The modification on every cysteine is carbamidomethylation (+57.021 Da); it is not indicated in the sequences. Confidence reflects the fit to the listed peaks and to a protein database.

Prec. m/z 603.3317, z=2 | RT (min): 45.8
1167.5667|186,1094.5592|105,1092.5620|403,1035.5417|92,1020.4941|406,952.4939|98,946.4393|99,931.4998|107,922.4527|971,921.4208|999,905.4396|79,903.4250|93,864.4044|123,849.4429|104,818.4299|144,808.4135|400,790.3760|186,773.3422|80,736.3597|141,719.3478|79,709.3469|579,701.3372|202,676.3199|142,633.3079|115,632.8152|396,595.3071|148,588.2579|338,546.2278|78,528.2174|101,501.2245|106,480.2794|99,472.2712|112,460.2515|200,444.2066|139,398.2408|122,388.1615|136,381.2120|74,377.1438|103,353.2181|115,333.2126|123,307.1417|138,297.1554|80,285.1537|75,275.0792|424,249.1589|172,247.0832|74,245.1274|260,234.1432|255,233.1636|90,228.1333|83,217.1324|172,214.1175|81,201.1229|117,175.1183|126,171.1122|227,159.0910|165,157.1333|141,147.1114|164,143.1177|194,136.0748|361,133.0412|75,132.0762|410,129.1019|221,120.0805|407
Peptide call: LGINVNDFVSK (confidence 99%)
Formula: C54H88N14O17
Monoisotopic mass: 1204.6452 Da
Mass error: +3.0 ppm
Intensity explained: 37%
Stretches of unproven order: none
Interpreted peaks: y8 922.4527, y6 709.3469, F immonium 120.0805, y10 1092.5620, y7 808.4135, y2 234.1432, b2 171.1122, y1-H2O 129.1019, a2 143.1177, y1 147.1114, y5 595.3071, y3 333.2126, b4 398.2408, internal-NDF 377.1438, y4 480.2794, y9 1035.5417, y8-NH3 905.4396, internal-GIN 285.1537, b4-NH3 381.2120

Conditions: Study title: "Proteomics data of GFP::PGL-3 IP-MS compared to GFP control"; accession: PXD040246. The sample was prepared from Caenorhabditis elegans. Sample conditions: material: embryos; treatment: heat stress (26 °C); extract: GFP-Trap immunoprecipitation. Enzymatic digestion was performed using trypsin. These are HCD spectra acquired on Orbitrap Exploris 480.